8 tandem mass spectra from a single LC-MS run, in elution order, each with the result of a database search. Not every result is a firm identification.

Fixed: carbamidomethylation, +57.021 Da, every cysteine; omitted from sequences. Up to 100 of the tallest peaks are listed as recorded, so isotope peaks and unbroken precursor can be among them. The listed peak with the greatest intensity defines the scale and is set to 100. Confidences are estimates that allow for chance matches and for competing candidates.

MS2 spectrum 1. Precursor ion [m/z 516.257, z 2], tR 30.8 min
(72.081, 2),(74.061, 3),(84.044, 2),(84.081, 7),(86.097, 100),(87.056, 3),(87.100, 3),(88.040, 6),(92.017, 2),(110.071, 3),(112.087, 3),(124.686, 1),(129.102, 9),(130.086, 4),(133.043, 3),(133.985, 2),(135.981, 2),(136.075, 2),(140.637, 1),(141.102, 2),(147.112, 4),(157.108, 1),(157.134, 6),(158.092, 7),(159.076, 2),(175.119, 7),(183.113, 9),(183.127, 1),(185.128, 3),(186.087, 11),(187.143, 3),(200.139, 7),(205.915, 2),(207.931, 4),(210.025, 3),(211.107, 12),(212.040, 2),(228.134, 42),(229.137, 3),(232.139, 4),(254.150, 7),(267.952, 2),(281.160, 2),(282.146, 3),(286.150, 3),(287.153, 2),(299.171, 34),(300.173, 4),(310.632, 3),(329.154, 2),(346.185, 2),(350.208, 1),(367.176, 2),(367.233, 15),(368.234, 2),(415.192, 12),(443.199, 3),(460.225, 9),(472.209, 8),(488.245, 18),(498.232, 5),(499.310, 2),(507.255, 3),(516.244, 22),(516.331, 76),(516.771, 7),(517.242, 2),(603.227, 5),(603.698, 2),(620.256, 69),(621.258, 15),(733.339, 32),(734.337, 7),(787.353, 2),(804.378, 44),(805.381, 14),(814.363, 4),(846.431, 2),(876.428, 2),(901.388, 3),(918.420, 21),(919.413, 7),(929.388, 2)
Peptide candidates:
1) INAICNNGR | 99%
Explained peaks: 175.119 [y1 +R] | 232.139 [y2 +G] | 346.185 [y3 +N] | 460.225 [y4 +N] | 620.256 [y5 +C] | 310.632 [y5^2] | 733.339 [y6 +I] | 367.176 [y6^2] | 804.378 [y7 +A] | 918.420 [y8 +N] | 228.134 [b2 +IN] | 299.171 [b3 +A] | 157.108 [y1-H2O] | 158.092 [y1-NH3] | 329.154 [y3-NH3] | 443.199 [y4-NH3] | 603.227 [y5-NH3] | 787.353 [y7-NH3] | 901.388 [y8-NH3] | 211.107 [b2-NH3] | 281.160 [b3-H2O] | 282.146 [b3-NH3] | 200.139 [a2] | 507.255 [precursor-H2O^2] | 157.134 [int. AI-CO] | 185.128 [int. AI] | 186.087 [int. NA] | 86.097 [Imm-L/I] | 87.056 [Imm-N] | 112.087 [Imm-R-NH3] | 133.043 [Imm-C(cam)] | 87.100 [Imm-L/I M+1] | 229.137 [b2 M+1] | 300.173 [b3 M+1] | 621.258 [y5 M+1] | 734.337 [y6 M+1] | 805.381 [y7 M+1]

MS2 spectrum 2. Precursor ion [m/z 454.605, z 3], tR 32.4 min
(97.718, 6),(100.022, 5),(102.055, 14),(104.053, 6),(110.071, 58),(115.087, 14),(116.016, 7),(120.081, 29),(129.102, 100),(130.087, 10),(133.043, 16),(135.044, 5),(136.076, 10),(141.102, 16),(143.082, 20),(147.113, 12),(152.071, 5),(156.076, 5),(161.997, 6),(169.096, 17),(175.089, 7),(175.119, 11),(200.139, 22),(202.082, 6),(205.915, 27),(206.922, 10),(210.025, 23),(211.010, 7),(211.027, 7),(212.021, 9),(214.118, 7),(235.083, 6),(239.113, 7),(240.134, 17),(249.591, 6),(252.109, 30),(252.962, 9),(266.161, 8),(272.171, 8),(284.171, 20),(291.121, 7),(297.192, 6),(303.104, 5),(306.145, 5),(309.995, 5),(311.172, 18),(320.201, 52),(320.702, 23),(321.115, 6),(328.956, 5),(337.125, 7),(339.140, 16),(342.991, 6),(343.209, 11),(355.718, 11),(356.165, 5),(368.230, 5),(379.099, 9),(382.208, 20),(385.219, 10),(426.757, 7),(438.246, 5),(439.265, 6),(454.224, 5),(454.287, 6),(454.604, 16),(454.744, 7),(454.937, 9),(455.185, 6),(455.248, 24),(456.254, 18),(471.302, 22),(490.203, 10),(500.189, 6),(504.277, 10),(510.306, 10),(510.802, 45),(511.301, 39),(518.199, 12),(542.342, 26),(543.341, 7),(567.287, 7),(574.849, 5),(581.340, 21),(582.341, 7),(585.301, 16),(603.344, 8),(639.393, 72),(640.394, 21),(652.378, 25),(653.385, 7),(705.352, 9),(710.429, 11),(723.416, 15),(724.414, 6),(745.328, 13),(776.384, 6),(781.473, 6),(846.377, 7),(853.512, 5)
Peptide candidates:
1) AAAKPAAAAPAKAPR | 99%
Explained peaks: 175.119 [y1 +R] | 272.171 [y2 +P] | 343.209 [y3 +A] | 471.302 [y4 +K] | 542.342 [y5 +A] | 639.393 [y6 +P] | 320.201 [y6^2] | 710.429 [y7 +A] | 355.718 [y7^2] | 781.473 [y8 +A] | 426.757 [y9^2 +A] | 510.802 [y11^2 +PA] | 574.849 [y12^2 +K] | 143.082 [b2 +AA] | 214.118 [b3 +A] | 439.265 [b5 +KP] | 510.306 [b6 +A] | 581.340 [b7 +A] | 652.378 [b8 +A] | 723.416 [b9 +A] | 115.087 [a2] | 454.604 [precursor^3] | 240.134 [int. PAA] | 297.192 [int. AKP] | 311.172 [int. PAAA] | 368.230 [int. AAKP] | 382.208 [int. PAAAA] | 320.702 [y6^2 M+1] | 454.937 [precursor^3 M+1] | 511.301 [y11^2 M+1] | 543.341 [y5 M+1] | 582.341 [b7 M+1] | 640.394 [y6 M+1] | 653.385 [b8 M+1] | 724.414 [b9 M+1]

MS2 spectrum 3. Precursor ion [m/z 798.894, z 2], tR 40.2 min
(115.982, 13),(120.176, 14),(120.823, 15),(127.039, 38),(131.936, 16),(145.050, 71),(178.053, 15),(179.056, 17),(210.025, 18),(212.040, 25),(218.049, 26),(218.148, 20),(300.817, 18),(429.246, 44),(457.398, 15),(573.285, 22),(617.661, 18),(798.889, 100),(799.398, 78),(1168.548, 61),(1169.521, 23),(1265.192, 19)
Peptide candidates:
1) MPGSRPSSAPAEPNAK | 60%
Explained peaks: 218.148 [y2 +AK] | 429.246 [y4 +PN] | 1168.548 [b12] | 798.889 [precursor^2]

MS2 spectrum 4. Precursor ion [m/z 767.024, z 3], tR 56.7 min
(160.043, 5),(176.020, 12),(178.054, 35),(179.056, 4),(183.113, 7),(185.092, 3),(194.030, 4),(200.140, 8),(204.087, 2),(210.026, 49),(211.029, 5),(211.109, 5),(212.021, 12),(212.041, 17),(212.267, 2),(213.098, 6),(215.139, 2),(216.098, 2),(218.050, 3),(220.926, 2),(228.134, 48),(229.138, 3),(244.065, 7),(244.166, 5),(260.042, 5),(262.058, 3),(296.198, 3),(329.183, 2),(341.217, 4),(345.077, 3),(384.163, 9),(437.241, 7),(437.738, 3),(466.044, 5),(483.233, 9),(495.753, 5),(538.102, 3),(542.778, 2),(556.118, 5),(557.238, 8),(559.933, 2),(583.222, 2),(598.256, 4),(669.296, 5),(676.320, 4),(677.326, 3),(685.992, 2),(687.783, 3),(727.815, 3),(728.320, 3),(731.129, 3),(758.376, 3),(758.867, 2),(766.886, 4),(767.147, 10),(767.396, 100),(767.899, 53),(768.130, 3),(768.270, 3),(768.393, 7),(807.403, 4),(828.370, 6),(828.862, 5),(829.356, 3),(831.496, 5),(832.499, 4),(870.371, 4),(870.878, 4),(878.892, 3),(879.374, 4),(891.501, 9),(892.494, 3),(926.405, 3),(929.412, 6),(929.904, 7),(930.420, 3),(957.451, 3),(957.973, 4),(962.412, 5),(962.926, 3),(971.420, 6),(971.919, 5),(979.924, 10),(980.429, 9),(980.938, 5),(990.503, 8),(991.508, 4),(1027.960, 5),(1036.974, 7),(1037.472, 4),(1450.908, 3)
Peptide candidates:
1) LNITTTSNGNNDKEQADVGNGH | 99%
Explained peaks: 213.098 [y2 +GH] | 384.163 [y4 +GN] | 483.233 [y5 +V] | 598.256 [y6 +D] | 669.296 [y7 +A] | 926.405 [y9 +EQ] | 727.815 [y14^2] | 878.892 [y17^2 +TSN] | 929.412 [y18^2 +T] | 979.924 [y19^2 +T] | 228.134 [b2 +LN] | 341.217 [b3 +I] | 870.371 [y17-NH3^2] | 971.420 [y19-NH3^2] | 1027.960 [y20-NH3^2] | 211.109 [b2-NH3] | 200.140 [a2] | 329.183 [int. NIT] | 229.138 [b2 M+1] | 728.320 [y14^2 M+1] | 870.878 [y17-NH3^2 M+1] | 971.919 [y19-NH3^2 M+1] | 980.429 [y19^2 M+1] | 980.938 [y19^2 M+2]

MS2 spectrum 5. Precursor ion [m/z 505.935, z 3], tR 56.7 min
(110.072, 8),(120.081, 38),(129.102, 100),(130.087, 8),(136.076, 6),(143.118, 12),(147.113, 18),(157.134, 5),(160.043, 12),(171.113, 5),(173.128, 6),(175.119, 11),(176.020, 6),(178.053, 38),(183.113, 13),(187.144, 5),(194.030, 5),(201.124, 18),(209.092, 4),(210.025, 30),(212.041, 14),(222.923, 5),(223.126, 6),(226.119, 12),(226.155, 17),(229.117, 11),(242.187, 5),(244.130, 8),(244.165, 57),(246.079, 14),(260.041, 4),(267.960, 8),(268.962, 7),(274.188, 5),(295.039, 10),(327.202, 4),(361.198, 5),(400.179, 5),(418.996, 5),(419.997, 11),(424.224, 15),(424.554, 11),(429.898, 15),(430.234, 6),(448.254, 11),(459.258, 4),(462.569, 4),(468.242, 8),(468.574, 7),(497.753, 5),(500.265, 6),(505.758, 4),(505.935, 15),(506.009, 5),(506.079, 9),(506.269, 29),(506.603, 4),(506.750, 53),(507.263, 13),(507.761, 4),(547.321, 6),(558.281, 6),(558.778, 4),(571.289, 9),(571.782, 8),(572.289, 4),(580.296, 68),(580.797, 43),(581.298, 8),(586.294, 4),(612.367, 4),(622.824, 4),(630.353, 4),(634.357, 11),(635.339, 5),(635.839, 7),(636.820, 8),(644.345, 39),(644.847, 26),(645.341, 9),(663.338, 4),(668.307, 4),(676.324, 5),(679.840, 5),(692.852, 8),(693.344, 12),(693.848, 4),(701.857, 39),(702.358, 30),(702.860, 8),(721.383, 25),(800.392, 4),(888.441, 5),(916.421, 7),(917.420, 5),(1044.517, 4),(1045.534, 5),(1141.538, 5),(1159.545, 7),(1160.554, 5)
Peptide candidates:
1) LDKFGRPNENTPK | 99%
Explained peaks: 147.113 [y1 +K] | 244.165 [y2 +P] | 459.258 [y4 +NT] | 580.296 [y10^2] | 644.345 [y11^2 +K] | 429.898 [y11^3] | 701.857 [y12^2 +D] | 468.242 [y12^3] | 229.117 [b2 +LD] | 586.294 [b10^2] | 636.820 [b11^2 +T] | 129.102 [y1-H2O] | 130.087 [y1-NH3] | 226.155 [y2-H2O] | 327.202 [y3-H2O] | 497.753 [y9-H2O^2] | 571.289 [y10-H2O^2] | 571.782 [y10-NH3^2] | 635.339 [y11-H2O^2] | 692.852 [y12-H2O^2] | 693.344 [y12-NH3^2] | 244.130 [b4-NH3^2] | 201.124 [a2] | 500.265 [precursor-NH3^3] | 505.935 [precursor^3] | 361.198 [int. FGR] | 120.081 [Imm-F] | 430.234 [y11^3 M+1] | 468.574 [y12^3 M+1] | 580.797 [y10^2 M+1] | 581.298 [y10^2 M+2] | 635.839 [y11-H2O^2 M+1] | 644.847 [y11^2 M+1] | 693.848 [y12-NH3^2 M+1] | 702.358 [y12^2 M+1] | 702.860 [y12^2 M+2]

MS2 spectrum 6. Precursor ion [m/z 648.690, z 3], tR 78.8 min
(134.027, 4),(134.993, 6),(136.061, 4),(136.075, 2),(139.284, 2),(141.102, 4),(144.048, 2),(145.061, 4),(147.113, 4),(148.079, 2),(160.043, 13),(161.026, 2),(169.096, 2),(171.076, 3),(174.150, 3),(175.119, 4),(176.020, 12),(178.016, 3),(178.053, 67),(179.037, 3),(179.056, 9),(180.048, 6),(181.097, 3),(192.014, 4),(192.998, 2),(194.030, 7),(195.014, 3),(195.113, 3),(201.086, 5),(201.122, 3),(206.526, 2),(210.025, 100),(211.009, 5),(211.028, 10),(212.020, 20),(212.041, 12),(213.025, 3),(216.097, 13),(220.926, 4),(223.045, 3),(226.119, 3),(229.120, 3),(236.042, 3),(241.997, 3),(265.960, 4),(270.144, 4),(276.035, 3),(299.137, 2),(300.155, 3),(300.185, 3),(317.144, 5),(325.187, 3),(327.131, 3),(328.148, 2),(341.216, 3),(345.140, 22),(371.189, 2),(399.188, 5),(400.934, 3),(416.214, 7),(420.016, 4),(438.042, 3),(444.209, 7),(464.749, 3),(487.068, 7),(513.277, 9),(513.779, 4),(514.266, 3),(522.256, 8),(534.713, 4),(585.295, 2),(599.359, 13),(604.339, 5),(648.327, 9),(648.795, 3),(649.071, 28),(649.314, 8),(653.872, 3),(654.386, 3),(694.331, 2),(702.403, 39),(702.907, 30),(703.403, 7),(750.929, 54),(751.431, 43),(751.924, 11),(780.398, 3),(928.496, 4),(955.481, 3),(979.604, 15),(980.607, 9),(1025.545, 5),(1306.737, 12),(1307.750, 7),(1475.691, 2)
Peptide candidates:
1) SGAEVPPPTEPAVLPAAGKR | 90%
Explained peaks: 175.119 [y1 +R] | 599.359 [y6] | 300.185 [y6^2] | 979.604 [y10] | 1306.737 [y13 +PTE] | 653.872 [y13^2] | 702.403 [y14^2 +P] | 750.929 [y15^2 +P] | 145.061 [b2 +SG] | 216.097 [b3 +A] | 345.140 [b4 +E] | 444.209 [b5 +V] | 327.131 [b4-H2O] | 317.144 [a4] | 416.214 [a5] | 300.155 [int. AEV] | 328.148 [int. PTE] | 399.188 [int. TEPA] | 522.256 [int. PPPTE] | 702.907 [y14^2 M+1] | 703.403 [y14^2 M+2] | 751.431 [y15^2 M+1] | 980.607 [y10 M+1] | 1307.750 [y13 M+1]

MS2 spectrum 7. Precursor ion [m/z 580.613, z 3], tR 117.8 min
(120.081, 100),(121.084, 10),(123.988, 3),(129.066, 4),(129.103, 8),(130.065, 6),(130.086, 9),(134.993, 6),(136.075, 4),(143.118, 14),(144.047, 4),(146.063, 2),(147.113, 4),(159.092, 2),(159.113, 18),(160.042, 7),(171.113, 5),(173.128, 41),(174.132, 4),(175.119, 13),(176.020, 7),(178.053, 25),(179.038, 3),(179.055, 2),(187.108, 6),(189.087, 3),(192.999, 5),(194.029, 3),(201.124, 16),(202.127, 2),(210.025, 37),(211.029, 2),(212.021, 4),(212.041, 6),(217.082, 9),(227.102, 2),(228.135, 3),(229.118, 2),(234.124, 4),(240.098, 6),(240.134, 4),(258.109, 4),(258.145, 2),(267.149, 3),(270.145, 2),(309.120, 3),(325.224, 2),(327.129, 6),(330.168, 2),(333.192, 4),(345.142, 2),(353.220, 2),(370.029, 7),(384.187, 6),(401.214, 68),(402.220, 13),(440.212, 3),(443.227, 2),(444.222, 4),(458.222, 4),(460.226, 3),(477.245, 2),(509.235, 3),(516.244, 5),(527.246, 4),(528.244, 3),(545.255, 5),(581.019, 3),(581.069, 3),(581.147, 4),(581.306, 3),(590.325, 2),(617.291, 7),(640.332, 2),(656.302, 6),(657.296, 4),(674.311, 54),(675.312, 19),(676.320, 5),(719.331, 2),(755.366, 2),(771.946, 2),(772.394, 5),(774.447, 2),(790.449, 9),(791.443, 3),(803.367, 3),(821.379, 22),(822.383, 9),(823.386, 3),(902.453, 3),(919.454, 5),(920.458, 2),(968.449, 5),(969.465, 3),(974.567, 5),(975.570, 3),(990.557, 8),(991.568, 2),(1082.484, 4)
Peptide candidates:
1) TVEQSLNFFGTDPER | 99%
Explained peaks: 175.119 [y1 +R] | 401.214 [y3 +PE] | 516.244 [y4 +D] | 617.291 [y5 +T] | 674.311 [y6 +G] | 821.379 [y7 +F] | 968.449 [y8 +F] | 1082.484 [y9 +N] | 201.124 [b2 +TV] | 330.168 [b3 +E] | 458.222 [b4 +Q] | 545.255 [b5 +S] | 919.454 [b8 +LNF] | 384.187 [y3-NH3] | 656.302 [y6-H2O] | 803.367 [y7-H2O] | 440.212 [b4-H2O] | 527.246 [b5-H2O] | 640.332 [b6-H2O] | 755.366 [b7-NH3] | 173.128 [a2] | 189.087 [int. TD-CO] | 217.082 [int. TD] | 227.102 [int. PE] | 228.135 [int. LN] | 229.118 [int. VE] | 240.098 [int. EQ-H2O] | 258.109 [int. EQ] | 327.129 [int. EQS-H2O] | 345.142 [int. EQS] | 443.227 [int. QSLN] | 120.081 [Imm-F] | 121.084 [Imm-F M+1] | 174.132 [a2 M+1] | 202.127 [b2 M+1] | 402.220 [y3 M+1] | 675.312 [y6 M+1] | 676.320 [y6 M+2] | 822.383 [y7 M+1] | 823.386 [y7 M+2] | 920.458 [b8 M+1]

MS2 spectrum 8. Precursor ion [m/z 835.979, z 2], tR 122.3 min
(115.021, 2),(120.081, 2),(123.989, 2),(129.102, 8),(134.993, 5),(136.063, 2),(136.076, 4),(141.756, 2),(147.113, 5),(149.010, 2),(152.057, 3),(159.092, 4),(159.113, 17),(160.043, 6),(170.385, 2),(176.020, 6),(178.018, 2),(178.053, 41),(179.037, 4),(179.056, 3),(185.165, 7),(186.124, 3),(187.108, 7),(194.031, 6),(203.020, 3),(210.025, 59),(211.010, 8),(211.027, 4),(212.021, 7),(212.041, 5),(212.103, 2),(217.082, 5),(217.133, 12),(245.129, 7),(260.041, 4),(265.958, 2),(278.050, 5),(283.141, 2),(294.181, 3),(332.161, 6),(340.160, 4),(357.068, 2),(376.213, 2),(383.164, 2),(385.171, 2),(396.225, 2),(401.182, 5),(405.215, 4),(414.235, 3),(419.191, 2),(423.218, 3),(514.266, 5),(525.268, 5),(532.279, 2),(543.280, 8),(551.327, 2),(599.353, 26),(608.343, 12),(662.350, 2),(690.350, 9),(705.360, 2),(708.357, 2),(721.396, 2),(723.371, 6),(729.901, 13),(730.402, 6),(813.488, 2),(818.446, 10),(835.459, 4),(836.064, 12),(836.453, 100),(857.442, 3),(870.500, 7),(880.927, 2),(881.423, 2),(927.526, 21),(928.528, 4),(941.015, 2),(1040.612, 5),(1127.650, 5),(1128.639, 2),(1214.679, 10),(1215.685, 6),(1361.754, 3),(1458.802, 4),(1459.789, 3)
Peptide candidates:
1) IVPFSSLGGTIPNQIK | 99%
Explained peaks: 147.113 [y1 +K] | 599.353 [y5] | 813.488 [y7 +TI] | 870.500 [y8 +G] | 927.526 [y9 +G] | 1040.612 [y10 +L] | 1127.650 [y11 +S] | 1214.679 [y12 +S] | 1361.754 [y13 +F] | 1458.802 [y14 +P] | 729.901 [y14^2] | 129.102 [y1-H2O] | 721.396 [y14-NH3^2] | 185.165 [a2] | 332.161 [int. PFS] | 340.160 [int. PNQ] | 419.191 [int. PFSS] | 532.279 [int. PFSSL] | 120.081 [Imm-F] | 730.402 [y14^2 M+1] | 928.528 [y9 M+1] | 1215.685 [y12 M+1]

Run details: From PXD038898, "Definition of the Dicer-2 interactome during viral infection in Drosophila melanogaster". This sample is of Drosophila melanogaster origin. Whole flies lysed, anti-GFP immunoprecipitation (uMACS), methanol/ammonium acetate precipitation, reduction-alkylation, trypsin digestion; nanoLC C18 reversed-phase, Q Exactive Plus, positive mode DDA, HCD; spectral counting. The sample: material: whole adult flies; extract: anti-GFP immunoprecipitate. Digest: trypsin.